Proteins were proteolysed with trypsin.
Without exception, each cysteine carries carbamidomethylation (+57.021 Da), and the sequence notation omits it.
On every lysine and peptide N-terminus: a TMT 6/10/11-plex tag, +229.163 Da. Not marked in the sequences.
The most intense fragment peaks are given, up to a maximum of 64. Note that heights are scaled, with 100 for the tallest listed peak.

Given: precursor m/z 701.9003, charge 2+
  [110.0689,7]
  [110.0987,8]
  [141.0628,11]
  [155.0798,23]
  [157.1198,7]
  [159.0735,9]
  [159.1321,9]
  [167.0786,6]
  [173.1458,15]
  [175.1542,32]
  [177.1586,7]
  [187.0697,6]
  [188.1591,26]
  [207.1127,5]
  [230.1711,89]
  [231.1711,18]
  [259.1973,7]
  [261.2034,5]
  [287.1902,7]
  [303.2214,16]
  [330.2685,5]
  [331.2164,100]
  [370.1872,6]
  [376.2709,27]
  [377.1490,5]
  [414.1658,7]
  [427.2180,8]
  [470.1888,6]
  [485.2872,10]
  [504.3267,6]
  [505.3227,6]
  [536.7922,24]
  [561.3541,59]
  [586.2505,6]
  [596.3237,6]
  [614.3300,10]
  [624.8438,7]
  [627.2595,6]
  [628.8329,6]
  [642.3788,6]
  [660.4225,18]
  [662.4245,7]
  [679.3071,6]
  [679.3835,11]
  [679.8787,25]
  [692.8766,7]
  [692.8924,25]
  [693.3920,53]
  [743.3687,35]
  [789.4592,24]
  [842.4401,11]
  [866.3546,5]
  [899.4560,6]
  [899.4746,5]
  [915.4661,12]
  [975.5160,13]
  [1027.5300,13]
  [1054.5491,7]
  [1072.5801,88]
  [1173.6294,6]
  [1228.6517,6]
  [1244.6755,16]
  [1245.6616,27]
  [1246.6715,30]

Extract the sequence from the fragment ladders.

The neutral mass of the precursor (m/z 701.9003, 2+) is 1401.786 Da.

y ladder from the C-terminus, baseline water + proton = 19.018:
y1 376.2709: +357.2531 = K(+229.16)
y2 504.3267: +128.0558 = Q
y3 561.3541: +57.0274 = G
y4 660.4225: +99.0684 = V
y5 789.4592: +129.0367 = E
y7 975.5160: +186.0568 = perhaps A + D, or E + G (order unknown)
y8 1072.5801: +97.0641 = P
Between the last y ion and the whole peptide (MH+): 330.21 = T with the terminal +229.16

Beginning at a proton (1.007), read the b ions from the N-terminus:
b1 331.2164: +330.2091 = T with the terminal +229.16
b3 485.2872: +154.0708 = perhaps G + P (order unknown)
b4 614.3300: +129.0428 = E
b5 743.3687: +129.0387 = E
b6 842.4401: +99.0714 = V
b7 899.4746: +57.0345 = G
b8 1027.5300: +128.0554 = Q
Step from the final b ion to the whole peptide (MH+ - H2O): 357.25 = K(+229.16)

The complement of y 975.5160 lies 57.00 from b 485.2872: G

This spectrum was matched to TPGEEVGQK, which has a computed mass of 1401.787 Da.

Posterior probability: 0.99
Annotation: b_1 331.2164 | y_8 1072.5801 | y_3 561.3541 | precursor-NH3^2 693.3920 | b_5 743.3687 | y_1 376.2709 | precursor-H2O^2 692.8924 | y_8^2 536.7922 | y_5 789.4592 | int PG 155.0798 | y_4 660.4225 | a_1 303.2214 | b_8 1027.5300 | y_7 975.5160 | b_6 842.4401 | b_4 614.3300 | b_3 485.2872 | int GE-CO 159.0735 | y_8-H2O 1054.5491 | y_2 504.3267 | b_4-H2O 596.3237 | int GE 187.0697 | b_7 899.4746